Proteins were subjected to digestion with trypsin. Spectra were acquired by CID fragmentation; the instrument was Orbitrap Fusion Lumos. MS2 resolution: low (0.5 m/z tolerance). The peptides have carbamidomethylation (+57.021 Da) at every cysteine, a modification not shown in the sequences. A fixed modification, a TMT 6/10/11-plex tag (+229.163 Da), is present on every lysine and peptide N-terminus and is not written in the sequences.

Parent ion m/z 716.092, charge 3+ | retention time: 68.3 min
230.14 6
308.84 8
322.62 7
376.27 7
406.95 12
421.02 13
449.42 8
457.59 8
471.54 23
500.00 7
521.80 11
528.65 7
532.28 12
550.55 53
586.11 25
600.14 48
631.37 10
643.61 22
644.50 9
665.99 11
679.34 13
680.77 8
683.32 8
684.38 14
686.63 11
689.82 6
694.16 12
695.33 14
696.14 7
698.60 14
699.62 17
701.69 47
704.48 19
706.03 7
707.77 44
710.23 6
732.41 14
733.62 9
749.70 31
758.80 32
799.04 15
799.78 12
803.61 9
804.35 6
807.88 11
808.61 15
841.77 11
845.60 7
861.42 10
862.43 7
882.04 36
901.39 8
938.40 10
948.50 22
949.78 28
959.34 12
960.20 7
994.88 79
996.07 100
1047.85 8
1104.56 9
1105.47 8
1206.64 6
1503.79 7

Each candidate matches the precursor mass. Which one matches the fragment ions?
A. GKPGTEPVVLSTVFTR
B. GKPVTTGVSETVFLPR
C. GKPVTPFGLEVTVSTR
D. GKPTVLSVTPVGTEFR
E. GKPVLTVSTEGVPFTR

Result: B, GKPVTTGVSETVFLPR.

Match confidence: 0.99
Explained peaks: 322.62: b(2) 2+, 421.02: b(4) 2+, 471.54: b(5) 2+, 521.80: b(6) 2+, 532.28: y(4), 550.55: b(7) 2+, 600.14: b(8) 2+, 631.37: y(5), 643.61: b(9) 2+, 707.77: b(10) 2+, 710.23: precursor-H2O 3+, 732.41: y(6), 749.70: b(11)-H2O 2+, 758.80: b(11) 2+, 799.04: b(12)-H2O 2+, 807.88: b(12) 2+, 861.42: y(7), 862.43: y(7) M+1, 938.40: b(14) 2+, 948.50: y(8), 1104.56: y(10)